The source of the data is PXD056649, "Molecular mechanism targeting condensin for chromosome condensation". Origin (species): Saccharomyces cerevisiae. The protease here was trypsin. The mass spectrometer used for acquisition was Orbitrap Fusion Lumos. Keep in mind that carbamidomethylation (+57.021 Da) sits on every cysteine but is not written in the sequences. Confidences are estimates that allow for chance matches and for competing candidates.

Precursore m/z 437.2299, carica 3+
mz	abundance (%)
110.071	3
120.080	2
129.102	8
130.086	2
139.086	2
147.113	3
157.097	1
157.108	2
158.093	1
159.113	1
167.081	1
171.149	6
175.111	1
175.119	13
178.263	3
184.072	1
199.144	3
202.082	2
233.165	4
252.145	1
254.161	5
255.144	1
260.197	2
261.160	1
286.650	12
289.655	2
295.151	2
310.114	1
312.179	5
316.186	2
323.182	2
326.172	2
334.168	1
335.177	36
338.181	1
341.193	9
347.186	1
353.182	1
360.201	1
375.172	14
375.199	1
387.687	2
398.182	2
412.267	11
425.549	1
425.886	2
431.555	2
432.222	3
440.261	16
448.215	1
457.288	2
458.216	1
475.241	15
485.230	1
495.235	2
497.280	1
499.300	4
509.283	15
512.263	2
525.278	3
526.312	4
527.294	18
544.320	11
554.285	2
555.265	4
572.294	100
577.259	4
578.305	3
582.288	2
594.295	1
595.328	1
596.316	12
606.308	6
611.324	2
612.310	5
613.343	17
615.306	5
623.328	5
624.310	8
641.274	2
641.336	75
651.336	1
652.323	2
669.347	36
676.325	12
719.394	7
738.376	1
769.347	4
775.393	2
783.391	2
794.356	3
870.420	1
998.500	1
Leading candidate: RPSVSNPPYHR
Probability correct: 99%
Other contenders: none close
Formula: C57H88N20O16
Monoisotopic mass: 1308.6687 Da
Share of listed intensity explained: 71%
Bond coverage: 9 of 10
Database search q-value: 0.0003
Protein: Transcription factor SFP1 (SFP1, P32432)
Protein positions: 168-178
Species: Saccharomyces cerevisiae
Fragment assignments: 110.071 = Imm-H, 157.108 = y1-18, 158.093 = y1-17, 175.119 = y1, 184.072 = int. SN-18, 202.082 = int. SN, 254.161 = b2, 255.144 = b5-18^2, 286.650 = y4^2, 295.151 = y2-17, 312.179 = y2, 323.182 = b3-18, 335.177 = y5^2, 341.193 = b3, 398.182 = int. PYH, 412.267 = a4, 431.555 = parent-17^3, 440.261 = b4, 458.216 = y3-17, 475.241 = y3, 495.235 = int. PPYH, 499.300 = a5, 509.283 = b5-18, 527.294 = b5, 554.285 = y4-18, 555.265 = y4-17, 572.294 = y4, 582.288 = int. PSVSNP, 613.343 = a6, 623.328 = b6-18, 624.310 = b6-17, 641.336 = b6, 652.323 = y5-17, 669.347 = y5, 783.391 = y6, 870.420 = y7, 998.500 = b9